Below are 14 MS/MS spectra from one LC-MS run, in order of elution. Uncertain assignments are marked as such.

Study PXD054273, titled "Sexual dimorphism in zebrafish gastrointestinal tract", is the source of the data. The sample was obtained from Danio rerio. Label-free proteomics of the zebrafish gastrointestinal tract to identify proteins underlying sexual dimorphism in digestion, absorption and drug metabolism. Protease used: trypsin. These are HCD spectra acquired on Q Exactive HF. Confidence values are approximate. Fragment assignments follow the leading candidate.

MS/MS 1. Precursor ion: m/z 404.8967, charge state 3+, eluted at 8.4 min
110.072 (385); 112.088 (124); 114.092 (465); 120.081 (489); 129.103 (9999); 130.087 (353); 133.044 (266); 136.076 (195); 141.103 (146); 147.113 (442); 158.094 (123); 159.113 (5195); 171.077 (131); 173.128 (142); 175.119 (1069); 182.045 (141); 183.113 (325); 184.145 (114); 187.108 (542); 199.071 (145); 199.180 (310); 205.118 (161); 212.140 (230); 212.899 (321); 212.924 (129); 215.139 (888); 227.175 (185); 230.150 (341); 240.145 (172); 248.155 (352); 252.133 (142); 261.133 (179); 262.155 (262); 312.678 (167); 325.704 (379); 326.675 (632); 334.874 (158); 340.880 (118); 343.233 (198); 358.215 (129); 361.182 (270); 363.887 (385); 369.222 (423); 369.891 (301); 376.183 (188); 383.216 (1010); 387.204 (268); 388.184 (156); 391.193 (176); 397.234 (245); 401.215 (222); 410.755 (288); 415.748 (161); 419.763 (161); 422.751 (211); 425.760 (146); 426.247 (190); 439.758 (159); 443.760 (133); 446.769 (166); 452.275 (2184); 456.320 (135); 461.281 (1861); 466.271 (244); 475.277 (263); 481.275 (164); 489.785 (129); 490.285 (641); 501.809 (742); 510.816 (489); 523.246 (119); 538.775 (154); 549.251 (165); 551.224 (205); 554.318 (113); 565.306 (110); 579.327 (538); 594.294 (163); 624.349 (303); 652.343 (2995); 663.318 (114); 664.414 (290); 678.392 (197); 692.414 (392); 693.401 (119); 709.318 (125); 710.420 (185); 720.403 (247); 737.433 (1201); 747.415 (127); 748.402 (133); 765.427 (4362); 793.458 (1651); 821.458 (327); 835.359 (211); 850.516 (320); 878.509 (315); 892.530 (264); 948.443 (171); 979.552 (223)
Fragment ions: nothing assigned
Candidate peptides: unknown

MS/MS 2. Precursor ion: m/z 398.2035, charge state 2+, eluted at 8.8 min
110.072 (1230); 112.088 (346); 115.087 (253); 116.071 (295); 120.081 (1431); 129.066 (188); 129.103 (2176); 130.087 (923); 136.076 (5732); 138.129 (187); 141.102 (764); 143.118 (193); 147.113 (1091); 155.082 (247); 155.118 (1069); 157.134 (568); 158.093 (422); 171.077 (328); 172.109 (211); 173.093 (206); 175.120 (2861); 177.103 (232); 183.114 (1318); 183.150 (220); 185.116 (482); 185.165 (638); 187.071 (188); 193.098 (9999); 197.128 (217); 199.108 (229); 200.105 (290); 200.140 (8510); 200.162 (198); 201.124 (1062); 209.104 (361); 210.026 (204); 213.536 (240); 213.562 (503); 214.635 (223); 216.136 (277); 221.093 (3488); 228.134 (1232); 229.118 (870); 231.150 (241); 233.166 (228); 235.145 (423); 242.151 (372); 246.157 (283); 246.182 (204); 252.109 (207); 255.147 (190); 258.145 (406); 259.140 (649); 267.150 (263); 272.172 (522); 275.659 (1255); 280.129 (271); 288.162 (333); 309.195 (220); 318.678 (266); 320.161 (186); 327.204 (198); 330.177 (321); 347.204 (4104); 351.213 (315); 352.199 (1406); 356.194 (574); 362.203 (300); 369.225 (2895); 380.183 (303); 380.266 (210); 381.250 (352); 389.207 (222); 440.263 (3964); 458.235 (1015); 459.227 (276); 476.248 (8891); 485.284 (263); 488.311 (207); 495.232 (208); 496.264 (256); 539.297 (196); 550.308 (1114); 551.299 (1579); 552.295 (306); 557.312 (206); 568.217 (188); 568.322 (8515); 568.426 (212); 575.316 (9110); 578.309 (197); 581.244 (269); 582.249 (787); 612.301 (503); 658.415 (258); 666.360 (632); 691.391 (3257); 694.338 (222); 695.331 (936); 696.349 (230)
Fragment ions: nothing assigned
Candidate peptides: none found

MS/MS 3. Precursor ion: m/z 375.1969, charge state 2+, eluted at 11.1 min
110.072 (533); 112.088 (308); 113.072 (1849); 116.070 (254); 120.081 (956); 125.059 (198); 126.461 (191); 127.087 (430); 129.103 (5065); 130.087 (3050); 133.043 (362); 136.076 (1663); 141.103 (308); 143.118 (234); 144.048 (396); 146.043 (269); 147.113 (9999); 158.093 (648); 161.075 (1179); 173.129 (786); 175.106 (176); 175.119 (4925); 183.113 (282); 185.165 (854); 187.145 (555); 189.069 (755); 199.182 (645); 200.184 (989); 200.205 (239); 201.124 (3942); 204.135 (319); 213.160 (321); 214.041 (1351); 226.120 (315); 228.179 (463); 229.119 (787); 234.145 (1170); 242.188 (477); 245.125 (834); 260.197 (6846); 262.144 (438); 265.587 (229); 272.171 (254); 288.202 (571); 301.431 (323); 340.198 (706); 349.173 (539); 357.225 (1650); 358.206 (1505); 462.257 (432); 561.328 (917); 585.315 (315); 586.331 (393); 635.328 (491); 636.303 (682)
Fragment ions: y1 +K 147.11 | y2 +S 234.15 | y3 +D 349.17 | y4 +I 462.26 | y5 +V 561.33 | b2 +GM 189.07 | y1-H2O 129.10 | y1-NH3 130.09 | a2 161.08
Candidate peptides: {"GMVIDSK": "moderate, 65%"}

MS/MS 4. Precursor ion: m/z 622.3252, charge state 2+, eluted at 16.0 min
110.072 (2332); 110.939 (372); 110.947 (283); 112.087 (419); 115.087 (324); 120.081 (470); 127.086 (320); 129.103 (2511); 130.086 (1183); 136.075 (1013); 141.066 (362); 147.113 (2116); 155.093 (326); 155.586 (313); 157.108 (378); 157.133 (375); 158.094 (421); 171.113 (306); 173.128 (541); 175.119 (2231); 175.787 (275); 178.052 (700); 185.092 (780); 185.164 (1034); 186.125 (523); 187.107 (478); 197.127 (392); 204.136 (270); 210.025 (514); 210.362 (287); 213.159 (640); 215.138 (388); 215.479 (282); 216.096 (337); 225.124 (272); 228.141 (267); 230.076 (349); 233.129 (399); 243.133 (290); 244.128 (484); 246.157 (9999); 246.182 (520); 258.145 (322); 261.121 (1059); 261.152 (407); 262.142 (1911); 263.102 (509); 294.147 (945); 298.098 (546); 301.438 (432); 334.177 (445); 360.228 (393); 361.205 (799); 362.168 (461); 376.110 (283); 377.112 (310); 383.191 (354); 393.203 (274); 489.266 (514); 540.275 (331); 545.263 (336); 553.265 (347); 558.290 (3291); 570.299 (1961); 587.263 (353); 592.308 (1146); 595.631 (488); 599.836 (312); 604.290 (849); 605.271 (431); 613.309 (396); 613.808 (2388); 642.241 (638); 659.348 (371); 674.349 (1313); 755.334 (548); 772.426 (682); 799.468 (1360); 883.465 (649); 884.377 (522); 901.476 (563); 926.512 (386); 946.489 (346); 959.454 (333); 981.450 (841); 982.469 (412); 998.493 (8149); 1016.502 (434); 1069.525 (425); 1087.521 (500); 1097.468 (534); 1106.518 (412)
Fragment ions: y1 +R 175.12 | y2 +A 246.16 | y6 674.35 | y9 +LND 1016.50 | b5 570.30 | b8 +IAE 883.47 | b9 +D 998.49 | b10 +A 1069.53 | y1-H2O 157.11 | y1-NH3 158.09 | parent-NH3^2+ 613.81 | immonium R-NH3 112.09
Candidate peptides: {"RALNDIAEDAR": "moderate, 75%"}

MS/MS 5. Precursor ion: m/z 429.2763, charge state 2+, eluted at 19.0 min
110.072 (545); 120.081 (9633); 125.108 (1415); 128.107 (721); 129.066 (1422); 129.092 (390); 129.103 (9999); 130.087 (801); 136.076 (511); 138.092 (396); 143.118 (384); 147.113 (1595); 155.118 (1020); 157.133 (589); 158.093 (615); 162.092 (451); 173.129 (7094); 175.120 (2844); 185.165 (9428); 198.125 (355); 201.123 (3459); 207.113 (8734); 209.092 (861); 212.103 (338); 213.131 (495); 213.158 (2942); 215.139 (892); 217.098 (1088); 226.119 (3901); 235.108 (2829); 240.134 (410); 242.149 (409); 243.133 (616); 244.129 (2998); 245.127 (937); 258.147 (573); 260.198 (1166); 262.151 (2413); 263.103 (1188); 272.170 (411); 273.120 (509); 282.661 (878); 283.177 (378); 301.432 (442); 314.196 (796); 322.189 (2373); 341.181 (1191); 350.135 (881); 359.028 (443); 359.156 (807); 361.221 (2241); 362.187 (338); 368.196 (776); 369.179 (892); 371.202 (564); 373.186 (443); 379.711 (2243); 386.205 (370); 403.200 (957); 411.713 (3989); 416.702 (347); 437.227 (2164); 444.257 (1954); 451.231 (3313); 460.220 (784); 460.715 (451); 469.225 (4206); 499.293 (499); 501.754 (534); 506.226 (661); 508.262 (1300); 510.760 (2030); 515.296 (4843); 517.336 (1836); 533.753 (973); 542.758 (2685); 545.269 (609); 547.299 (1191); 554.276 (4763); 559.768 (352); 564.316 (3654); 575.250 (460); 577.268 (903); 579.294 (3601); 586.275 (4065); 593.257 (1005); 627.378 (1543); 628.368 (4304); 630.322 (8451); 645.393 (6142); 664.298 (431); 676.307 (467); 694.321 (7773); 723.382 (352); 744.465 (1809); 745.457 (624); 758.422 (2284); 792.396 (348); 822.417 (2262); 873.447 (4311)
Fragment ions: y1 +K 147.11 | y2 +L 260.20 | y5 +GSI 517.34 | y6 +Q 645.39 | y7 +V 744.47 | b2 +LV 213.16 | y1-H2O 129.10 | y1-NH3 130.09 | y6-H2O 627.38 | y6-NH3 628.37 | y6-H2O^2+ 314.20 | a2 185.17
Candidate peptides: {"LVQGSILK": "moderate, 80%"}
Looks chimeric with: LSFDKDAM(ox)VSR, charge 3, m/z 428.88; its peaks: y1 175.12 | b2 201.12 | y2 262.15 | y3 361.22 | y5 579.29 | y6 694.32 | y7 822.42

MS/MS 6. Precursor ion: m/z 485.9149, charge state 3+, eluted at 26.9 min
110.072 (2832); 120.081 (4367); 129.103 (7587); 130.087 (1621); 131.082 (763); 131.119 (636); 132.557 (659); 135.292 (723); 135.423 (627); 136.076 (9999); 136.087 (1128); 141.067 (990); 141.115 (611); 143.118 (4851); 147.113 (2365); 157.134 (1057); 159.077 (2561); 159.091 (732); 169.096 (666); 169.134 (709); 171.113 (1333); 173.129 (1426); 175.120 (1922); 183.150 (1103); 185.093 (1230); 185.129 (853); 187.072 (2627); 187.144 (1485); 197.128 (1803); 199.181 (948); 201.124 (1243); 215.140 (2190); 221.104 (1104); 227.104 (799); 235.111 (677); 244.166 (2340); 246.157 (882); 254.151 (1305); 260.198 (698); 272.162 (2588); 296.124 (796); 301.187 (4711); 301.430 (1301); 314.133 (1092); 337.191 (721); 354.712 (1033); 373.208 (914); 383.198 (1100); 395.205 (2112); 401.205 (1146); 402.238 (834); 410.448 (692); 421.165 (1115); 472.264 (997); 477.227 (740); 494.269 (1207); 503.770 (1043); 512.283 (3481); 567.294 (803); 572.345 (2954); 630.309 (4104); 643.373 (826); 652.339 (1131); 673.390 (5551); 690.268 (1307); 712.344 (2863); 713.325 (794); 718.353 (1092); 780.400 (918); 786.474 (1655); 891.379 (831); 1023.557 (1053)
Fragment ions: nothing assigned
Candidate peptides: no confident match

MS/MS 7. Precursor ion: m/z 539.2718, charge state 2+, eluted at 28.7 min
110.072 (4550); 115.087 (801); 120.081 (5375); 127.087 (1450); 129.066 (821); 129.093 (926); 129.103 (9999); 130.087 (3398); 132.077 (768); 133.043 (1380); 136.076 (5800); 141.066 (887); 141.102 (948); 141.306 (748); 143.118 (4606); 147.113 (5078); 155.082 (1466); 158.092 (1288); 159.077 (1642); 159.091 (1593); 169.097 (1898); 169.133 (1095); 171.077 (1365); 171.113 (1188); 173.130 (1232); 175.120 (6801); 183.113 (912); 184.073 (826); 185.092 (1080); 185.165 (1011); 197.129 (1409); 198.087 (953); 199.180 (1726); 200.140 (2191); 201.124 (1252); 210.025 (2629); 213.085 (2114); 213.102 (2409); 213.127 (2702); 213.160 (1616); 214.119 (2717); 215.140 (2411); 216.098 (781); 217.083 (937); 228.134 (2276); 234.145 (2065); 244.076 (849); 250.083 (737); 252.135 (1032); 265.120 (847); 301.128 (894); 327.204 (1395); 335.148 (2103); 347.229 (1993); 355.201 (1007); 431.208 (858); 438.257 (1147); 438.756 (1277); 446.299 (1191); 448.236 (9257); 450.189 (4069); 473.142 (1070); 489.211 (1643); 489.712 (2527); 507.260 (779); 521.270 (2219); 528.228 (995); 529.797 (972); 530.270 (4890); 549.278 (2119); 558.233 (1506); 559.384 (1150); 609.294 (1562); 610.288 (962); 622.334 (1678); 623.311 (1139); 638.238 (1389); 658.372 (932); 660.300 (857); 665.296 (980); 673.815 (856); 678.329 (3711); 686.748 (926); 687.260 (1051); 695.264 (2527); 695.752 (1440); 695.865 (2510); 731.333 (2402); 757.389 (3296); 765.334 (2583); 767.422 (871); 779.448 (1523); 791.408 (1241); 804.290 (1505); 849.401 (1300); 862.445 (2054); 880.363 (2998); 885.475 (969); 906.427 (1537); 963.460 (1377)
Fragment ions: y1 +R 175.12 | y4 +C(cam)LT 549.28 | y5 +E 678.33 | y6 +L 791.41 | y7 +A 862.45 | b2 +QS 216.10 | y1-NH3 158.09 | b2-H2O 198.09 | parent-H2O^2+ 530.27 | immonium C(cam) 133.04
Candidate peptides: {"QSALEC(cam)LTR": "high, 85%"}
Intensity explained: 13%

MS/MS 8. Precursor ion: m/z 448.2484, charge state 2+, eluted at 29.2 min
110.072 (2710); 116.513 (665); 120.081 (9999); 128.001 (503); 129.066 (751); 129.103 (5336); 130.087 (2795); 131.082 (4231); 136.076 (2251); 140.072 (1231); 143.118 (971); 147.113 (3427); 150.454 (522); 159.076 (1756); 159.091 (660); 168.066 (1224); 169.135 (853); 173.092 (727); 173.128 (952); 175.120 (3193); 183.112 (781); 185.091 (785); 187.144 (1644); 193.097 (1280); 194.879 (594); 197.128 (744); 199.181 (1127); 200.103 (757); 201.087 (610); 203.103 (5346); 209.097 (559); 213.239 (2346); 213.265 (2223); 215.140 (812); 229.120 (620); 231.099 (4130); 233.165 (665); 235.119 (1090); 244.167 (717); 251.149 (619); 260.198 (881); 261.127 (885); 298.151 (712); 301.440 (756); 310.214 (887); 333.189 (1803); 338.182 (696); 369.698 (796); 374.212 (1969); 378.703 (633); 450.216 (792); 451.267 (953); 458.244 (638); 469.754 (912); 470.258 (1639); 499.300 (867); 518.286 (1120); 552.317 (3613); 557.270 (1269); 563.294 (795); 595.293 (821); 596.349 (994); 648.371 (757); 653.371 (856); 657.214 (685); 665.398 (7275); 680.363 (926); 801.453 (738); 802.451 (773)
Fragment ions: y1 +R 175.12 | y2 +Y 338.18 | y3 +L 451.27 | y4 +T 552.32 | y5 +L 665.40 | b2 +TE 231.10 | y5-NH3 648.37 | a2 203.10 | immonium Y 136.08
Candidate peptides: {"TELTLYR": "high, 85%"}
Intensity explained: 26%

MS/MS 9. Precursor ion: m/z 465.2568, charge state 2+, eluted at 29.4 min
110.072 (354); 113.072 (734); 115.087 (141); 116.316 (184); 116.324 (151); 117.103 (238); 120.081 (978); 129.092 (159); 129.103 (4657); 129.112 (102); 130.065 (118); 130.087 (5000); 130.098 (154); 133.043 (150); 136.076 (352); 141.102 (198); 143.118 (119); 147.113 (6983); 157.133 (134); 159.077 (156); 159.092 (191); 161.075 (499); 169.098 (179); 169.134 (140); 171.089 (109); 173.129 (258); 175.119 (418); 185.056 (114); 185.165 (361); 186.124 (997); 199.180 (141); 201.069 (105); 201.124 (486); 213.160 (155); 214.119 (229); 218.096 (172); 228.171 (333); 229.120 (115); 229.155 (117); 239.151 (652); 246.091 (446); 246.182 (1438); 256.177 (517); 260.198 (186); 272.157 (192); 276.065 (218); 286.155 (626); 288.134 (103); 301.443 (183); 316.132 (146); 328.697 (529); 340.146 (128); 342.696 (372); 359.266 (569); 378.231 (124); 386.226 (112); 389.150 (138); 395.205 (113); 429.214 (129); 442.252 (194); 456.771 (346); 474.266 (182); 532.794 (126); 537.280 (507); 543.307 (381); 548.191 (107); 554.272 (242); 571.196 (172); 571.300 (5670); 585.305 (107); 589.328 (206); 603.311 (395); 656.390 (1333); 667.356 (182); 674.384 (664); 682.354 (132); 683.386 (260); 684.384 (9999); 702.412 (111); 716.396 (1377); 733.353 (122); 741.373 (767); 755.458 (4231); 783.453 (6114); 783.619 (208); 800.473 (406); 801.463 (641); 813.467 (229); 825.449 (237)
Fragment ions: y1 +R 175.12 | y4 +EVA 474.27 | y5 +E 603.31 | y6 +L 716.40 | b2 +NV 214.12 | y5-H2O 585.31 | a2 186.12
Candidate peptides: {"NVLEEVAR": "very low, 30%"}

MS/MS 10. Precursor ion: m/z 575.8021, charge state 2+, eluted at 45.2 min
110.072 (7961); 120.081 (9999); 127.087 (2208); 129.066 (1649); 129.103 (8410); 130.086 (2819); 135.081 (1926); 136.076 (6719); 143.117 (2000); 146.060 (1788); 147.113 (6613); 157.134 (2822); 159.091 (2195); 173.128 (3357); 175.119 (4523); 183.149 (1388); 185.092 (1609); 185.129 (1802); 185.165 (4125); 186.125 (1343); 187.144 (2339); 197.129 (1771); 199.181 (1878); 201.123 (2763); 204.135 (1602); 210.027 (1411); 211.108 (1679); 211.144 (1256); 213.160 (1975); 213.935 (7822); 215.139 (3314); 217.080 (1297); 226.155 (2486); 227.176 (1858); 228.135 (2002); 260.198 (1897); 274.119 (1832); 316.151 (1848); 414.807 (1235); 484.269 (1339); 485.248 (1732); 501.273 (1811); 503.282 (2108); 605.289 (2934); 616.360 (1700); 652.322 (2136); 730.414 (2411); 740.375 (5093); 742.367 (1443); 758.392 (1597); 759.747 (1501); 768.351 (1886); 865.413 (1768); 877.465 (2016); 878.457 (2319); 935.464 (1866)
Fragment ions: nothing assigned
Candidate peptides: unknown

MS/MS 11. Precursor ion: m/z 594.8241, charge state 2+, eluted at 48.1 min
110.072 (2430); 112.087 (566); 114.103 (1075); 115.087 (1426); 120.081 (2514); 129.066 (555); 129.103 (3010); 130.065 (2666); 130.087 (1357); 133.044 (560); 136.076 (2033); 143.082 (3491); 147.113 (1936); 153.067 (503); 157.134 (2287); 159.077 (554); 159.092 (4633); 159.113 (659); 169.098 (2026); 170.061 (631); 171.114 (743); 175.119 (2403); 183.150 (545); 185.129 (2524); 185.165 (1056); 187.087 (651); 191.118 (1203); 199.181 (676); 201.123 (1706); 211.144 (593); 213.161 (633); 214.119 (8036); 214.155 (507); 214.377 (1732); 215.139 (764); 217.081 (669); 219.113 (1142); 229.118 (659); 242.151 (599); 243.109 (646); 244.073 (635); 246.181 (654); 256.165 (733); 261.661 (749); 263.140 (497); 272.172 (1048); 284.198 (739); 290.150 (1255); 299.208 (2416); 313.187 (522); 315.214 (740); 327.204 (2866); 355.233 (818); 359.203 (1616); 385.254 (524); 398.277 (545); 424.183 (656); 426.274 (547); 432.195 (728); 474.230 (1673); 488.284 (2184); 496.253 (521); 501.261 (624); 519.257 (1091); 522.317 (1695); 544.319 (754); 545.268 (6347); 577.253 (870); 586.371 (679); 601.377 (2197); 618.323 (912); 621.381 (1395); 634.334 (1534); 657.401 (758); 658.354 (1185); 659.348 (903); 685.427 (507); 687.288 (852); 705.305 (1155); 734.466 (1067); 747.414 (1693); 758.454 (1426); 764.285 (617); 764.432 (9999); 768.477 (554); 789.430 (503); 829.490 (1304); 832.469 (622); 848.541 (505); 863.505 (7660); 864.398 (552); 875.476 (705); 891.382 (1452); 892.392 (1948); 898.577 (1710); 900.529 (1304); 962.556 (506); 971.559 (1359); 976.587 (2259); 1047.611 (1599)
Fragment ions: y1 +R 175.12 | y5 634.33 | y6 +L 747.41 | y7 +Q 875.48 | b2 +AL 185.13 | a2 157.13 | immonium R-NH3 112.09 | immonium C(cam) 133.04
Candidate peptides: {"ALEQLSLVC(cam)R": "moderate, 80%"}
Looks chimeric with: NNM(ox)DTQTDIIVHLPR, charge 3, m/z 594.96; its peaks: y2 272.17 | y3 385.25 | y4 522.32 | y5 621.38 | y6 734.47

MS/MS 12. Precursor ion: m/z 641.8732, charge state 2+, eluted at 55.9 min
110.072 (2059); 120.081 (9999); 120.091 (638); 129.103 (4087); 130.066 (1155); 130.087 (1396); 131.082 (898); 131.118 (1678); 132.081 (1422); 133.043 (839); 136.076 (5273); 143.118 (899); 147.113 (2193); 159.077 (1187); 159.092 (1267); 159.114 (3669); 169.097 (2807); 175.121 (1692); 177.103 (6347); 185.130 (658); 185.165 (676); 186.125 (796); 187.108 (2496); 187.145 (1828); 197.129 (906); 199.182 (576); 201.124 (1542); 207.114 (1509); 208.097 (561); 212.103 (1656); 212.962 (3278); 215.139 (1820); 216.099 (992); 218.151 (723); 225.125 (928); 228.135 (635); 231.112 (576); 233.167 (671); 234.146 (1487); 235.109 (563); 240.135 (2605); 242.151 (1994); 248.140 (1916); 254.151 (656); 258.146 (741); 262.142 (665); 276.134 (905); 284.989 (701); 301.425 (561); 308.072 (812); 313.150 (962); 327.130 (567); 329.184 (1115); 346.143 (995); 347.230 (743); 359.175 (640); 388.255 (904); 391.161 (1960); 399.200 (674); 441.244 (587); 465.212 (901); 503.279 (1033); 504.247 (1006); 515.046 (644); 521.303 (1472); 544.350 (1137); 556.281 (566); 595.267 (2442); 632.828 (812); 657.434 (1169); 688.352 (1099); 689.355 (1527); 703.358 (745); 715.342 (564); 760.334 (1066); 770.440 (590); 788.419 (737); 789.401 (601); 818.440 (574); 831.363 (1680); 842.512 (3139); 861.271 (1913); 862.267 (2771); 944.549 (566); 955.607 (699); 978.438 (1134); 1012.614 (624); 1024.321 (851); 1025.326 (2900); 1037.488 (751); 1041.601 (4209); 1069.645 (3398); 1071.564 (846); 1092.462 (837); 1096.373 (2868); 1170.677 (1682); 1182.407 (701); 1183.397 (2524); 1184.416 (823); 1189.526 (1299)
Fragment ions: y1 +K 147.11 | y2 +D 262.14 | y4 +LQ 503.28 | y8 944.55 | y9 +P 1041.60 | y9^2+ 521.30 | b2 +LQ 242.15 | y1-H2O 129.10 | y1-NH3 130.09 | b2-NH3 225.13
Candidate peptides: {"LQPTLNLLQDK": "moderate, 75%"}

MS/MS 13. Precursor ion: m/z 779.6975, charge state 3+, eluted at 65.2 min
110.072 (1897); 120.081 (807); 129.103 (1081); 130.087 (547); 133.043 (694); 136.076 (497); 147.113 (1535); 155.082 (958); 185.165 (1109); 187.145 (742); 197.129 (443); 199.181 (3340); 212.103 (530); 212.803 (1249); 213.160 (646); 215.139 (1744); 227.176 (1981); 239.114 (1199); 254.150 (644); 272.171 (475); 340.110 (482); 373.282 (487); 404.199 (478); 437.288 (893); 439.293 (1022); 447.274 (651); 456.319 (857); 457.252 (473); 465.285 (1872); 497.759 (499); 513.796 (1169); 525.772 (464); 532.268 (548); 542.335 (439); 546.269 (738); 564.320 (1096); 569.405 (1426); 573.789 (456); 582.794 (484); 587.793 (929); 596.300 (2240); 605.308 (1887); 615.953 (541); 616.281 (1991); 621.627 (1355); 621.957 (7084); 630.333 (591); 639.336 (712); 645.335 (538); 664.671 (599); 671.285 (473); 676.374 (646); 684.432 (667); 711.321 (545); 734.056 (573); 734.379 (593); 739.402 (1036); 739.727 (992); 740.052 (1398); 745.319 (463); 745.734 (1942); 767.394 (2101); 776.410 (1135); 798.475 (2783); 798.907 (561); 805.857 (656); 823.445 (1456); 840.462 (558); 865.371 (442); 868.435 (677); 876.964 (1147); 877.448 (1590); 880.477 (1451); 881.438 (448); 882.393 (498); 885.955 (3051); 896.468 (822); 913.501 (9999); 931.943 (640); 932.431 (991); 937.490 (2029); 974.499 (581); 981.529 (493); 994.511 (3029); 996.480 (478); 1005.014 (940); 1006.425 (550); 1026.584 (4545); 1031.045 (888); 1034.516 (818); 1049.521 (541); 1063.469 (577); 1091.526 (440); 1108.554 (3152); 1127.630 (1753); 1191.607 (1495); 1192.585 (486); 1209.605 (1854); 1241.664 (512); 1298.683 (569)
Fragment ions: y1 +K 147.11 | y8 937.49 | y9 +G 994.51 | y9^2+ 497.76 | y10 +N 1108.55 | y11 +T 1209.61 | y11^2+ 605.31 | y1-NH3 130.09 | y10-NH3 1091.53 | y10-NH3^2+ 546.27 | y11-NH3 1192.59 | y11-H2O^2+ 596.30 | immonium H 110.07 | immonium Y 136.08
Candidate peptides: {"SDYPNGSVNGHTNGVM(ox)SSEKIK": "low, 60%"}

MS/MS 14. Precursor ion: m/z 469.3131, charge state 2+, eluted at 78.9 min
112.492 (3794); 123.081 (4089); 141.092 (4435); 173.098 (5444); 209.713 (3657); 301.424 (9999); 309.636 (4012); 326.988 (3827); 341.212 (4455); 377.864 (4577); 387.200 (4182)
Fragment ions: nothing assigned
Candidate peptides: unidentified